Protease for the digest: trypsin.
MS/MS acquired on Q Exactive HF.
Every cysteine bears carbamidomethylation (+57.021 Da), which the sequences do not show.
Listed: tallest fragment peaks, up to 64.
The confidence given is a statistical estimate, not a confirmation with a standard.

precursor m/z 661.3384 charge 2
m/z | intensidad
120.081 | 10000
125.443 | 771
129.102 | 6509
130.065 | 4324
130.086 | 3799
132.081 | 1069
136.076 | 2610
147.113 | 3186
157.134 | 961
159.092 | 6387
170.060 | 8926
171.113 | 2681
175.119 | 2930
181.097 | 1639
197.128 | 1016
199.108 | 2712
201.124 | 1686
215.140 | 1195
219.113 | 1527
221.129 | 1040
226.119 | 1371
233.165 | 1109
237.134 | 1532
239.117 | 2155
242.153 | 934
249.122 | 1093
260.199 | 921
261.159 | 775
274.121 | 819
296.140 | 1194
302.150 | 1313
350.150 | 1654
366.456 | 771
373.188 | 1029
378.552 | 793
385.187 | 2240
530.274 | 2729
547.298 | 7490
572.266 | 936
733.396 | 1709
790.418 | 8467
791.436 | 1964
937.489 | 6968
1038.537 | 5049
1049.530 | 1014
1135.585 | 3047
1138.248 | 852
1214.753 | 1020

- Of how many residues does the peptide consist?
  Peptide length = 12 residues.

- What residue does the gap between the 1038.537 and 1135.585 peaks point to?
  gap=97.048; residue=proline (P); residue mass=97.053

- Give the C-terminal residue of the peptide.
  Arginine [R].

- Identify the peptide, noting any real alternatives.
  WPTFGSVPGFAR
Chance of being right: 99%

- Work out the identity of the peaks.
  - 120.081: imm(F)
- 159.092: imm(W)
- 171.113: int(PT-CO)
- 175.119: y1
- 181.097: int(PT-H2O)
- 197.128: int(VP)
- 199.108: int(PT)
- 219.113: int(FA)
- 221.129: int(TF-CO)
- 249.122: int(TF)
- 302.150: int(PGF)
- 373.188: int(PGFA)
- 385.187: b3
- 530.274: y5-NH3
- 547.298: y5
- 733.396: y7
- 790.418: y8
- 937.489: y9
- 1038.537: y10
- 1135.585: y11

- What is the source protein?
  Allergen Asp f 15 (AFUA_2G12630, O60022), residues 64 to 75.

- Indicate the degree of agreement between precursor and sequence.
  That is an error of +0.6 ppm, since the calculated m/z is 661.3380.

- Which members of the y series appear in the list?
  y1, y5, y7, y8, y9, y10 and y11.